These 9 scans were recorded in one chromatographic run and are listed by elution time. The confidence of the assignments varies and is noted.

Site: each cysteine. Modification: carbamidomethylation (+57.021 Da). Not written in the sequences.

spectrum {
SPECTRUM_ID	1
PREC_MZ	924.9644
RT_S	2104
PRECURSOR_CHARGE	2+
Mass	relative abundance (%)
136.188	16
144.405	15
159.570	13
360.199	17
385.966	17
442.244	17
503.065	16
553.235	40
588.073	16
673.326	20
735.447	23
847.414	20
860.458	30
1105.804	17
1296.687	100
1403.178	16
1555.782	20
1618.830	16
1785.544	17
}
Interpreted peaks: 360.199 = y3; 1296.687 = y12; 1555.782 = y15; 553.235 = b6
Top candidate: VGHGSDPETTQGPLINAR
Assignment confidence: 60%

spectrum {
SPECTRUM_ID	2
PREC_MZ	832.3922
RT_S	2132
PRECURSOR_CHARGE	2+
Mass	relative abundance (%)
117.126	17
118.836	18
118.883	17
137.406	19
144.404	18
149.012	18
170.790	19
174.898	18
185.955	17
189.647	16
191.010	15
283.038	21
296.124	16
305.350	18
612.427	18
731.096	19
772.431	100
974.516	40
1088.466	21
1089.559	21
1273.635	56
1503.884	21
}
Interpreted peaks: 772.431 = y7; 974.516 = y9; 1089.559 = y10; 1273.635 = y12
Top candidate: DTSSPSDTTPSSVQVR
Assignment confidence: 90%

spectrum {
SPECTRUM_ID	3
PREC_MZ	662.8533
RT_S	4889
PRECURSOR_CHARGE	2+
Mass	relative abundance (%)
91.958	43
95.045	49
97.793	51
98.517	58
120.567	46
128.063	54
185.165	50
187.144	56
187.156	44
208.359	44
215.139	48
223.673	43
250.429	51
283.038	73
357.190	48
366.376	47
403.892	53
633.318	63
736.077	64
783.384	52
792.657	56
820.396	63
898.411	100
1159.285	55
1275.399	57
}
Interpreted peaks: 783.384 = y7; 898.411 = y8; 215.139 = b2; 187.144 = a2
Top candidate: LTLVDTGSDIYK
Assignment confidence: 90%

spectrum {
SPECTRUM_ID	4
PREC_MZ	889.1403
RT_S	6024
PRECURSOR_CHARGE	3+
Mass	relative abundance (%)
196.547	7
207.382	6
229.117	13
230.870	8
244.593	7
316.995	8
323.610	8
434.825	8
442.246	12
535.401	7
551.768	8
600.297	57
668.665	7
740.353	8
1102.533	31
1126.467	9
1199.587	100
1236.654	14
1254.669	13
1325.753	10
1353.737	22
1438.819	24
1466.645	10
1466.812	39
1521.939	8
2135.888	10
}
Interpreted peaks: 1102.533 = y10; 551.768 = y10++; 1199.587 = y11; 600.297 = y11++; 229.117 = b2; 1254.669 = b12; 1353.737 = b13; 1466.812 = b14; 1236.654 = b12-H2O; 1438.819 = a14
Top candidate: LDVGSDVRPTLTVLPPSSEELQQGK
Assignment confidence: 60%

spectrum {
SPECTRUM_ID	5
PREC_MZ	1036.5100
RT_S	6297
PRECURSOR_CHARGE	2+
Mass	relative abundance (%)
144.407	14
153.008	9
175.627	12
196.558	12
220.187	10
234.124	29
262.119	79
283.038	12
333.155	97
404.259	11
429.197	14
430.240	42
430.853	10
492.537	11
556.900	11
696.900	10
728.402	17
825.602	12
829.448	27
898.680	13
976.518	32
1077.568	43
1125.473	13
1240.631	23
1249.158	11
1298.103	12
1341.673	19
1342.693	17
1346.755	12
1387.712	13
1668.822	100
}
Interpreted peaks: 430.240 = y4; 728.402 = y7; 829.448 = y8; 976.518 = y9; 1077.568 = y10; 1240.631 = y11; 1341.673 = y12; 1668.822 = y15; 262.119 = b2; 333.155 = b3; 234.124 = a2; 429.197 = internal PTET
Top candidate: NFAAPTETYTFTGLQPGTR
Assignment confidence: 99%

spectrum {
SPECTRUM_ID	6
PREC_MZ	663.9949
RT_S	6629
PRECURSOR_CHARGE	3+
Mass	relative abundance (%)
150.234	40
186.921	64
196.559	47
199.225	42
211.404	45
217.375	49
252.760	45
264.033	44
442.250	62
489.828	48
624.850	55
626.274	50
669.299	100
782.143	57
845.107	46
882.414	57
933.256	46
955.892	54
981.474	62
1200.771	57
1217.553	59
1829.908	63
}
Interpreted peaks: 669.299 = y5; 882.414 = y7; 981.474 = y8; 626.274 = b6
Top candidate: VGDPQEVNGIVNVFCQSK
Assignment confidence: 60%

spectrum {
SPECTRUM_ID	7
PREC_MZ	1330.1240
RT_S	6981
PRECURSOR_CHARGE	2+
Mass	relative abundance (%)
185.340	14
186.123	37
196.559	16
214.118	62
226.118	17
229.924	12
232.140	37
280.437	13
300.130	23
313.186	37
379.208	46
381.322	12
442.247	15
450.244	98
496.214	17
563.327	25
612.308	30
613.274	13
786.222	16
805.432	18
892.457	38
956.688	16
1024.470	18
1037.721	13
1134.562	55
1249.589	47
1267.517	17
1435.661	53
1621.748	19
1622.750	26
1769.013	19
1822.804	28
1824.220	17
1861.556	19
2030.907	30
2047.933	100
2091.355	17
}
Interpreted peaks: 232.140 = y2; 379.208 = y3; 450.244 = y4; 563.327 = y5; 805.432 = y7; 892.457 = y8; 1134.562 = y10; 1249.589 = y11; 1435.661 = y12; 1621.748 = y13; 2047.933 = y17; 1024.470 = y17++; 214.118 = b2; 313.186 = b3; 612.308 = b6; 2030.907 = y17-NH3; 186.123 = a2; 226.118 = internal QP; 300.130 = internal NGQ; 613.274 = internal PQSNW; 1622.750 = y13 13C
Top candidate: NVVNGQPQSNWWDNQSNQIAFGR
Assignment confidence: 99%

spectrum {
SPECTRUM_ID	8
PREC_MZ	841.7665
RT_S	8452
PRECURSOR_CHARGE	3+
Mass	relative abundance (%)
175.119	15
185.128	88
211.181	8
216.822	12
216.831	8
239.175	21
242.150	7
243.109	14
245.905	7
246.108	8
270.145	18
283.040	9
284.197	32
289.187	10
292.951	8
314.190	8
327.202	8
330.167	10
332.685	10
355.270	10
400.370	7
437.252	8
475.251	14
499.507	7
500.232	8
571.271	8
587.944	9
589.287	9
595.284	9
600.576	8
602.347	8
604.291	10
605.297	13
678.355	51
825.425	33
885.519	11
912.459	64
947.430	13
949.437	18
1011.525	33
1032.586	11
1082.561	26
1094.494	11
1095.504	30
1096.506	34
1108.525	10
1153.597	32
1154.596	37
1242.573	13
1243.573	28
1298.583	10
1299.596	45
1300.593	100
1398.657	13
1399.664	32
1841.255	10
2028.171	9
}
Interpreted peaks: 175.119 = y1; 437.252 = y3; 678.355 = y6; 825.425 = y7; 912.459 = y8; 1011.525 = y9; 1082.561 = y10; 1153.597 = y11; 589.287 = b6; 270.145 = b3-H2O; 500.232 = b5-H2O; 571.271 = b6-H2O; 242.150 = internal VAA; 330.167 = internal SLE; 1154.596 = y11 13C
Top candidate: SSLETALQAANQGVAAVSFPGSVYR
Assignment confidence: 90%
Likely interfering peptide: IAVVGFFDDLEGEAAK (2+), giving 185.128 = b2; 284.197 = b3; 289.187 = y3; 475.251 = y5; 604.291 = y6; 947.430 = y9; 1094.494 = y10; 1298.583 = y12

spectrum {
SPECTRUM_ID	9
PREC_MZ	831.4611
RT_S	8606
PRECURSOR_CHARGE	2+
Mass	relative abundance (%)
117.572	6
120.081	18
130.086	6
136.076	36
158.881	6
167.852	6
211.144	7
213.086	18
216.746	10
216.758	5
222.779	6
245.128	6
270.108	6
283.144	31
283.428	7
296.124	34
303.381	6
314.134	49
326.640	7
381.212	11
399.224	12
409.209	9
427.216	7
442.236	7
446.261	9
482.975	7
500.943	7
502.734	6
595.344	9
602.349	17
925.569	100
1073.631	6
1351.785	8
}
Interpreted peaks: 446.261 = y4; 602.349 = y6; 925.569 = y9; 1351.785 = y13; 130.086 = y1-NH3; 283.144 = a2; 211.144 = internal IP; 213.086 = internal PD; 245.128 = internal FP; 296.124 = internal PDT-H2O; 314.134 = internal PDT; 399.224 = internal VDAL; 427.216 = internal PDTI; 595.344 = internal PLIGVD; 120.081 = immonium F; 136.076 = immonium Y
Top candidate: YFPDTIPLIGVDALK
Assignment confidence: 90%

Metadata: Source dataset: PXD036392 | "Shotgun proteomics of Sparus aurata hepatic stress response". The sample was taken from Sparus aurata. Sample conditions: material: liver; trial: hypoxia; time: 48 h. The proteins had been digested by trypsin. Instrument used: Q Exactive.